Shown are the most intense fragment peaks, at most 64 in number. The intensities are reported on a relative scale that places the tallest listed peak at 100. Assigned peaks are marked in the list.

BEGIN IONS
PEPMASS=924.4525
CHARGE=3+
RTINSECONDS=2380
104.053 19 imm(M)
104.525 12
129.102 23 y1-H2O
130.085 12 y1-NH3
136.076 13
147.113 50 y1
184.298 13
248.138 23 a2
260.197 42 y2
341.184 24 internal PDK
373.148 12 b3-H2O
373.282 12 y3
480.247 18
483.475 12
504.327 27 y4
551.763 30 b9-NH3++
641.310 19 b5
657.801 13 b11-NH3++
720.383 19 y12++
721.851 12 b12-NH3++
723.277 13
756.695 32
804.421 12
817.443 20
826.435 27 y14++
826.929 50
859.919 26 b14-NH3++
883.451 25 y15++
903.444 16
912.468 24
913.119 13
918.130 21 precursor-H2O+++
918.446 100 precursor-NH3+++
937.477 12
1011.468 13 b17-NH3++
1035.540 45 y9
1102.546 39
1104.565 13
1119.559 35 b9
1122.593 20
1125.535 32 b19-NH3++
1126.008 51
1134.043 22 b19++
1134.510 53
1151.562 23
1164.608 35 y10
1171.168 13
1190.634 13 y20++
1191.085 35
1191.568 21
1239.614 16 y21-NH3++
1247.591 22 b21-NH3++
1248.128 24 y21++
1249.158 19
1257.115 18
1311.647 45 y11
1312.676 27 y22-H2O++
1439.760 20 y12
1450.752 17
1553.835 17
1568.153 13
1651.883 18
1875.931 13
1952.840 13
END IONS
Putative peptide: QFDHLNHLNPDKFESTDLDMLIK via the M+1 peak
Est. probability: 80%
Competing matches: QFDHLN[Deamidated]HLNPDKFESTDLDMLIK (10%)
Precursor neutral mass: 2770.336 Da (M+1 peak)

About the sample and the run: Species: Homo sapiens. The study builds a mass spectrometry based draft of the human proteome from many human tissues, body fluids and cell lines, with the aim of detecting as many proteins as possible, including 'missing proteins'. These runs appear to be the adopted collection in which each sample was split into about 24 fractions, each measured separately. The enzyme used for digestion was trypsin. Fragmentation | HCD.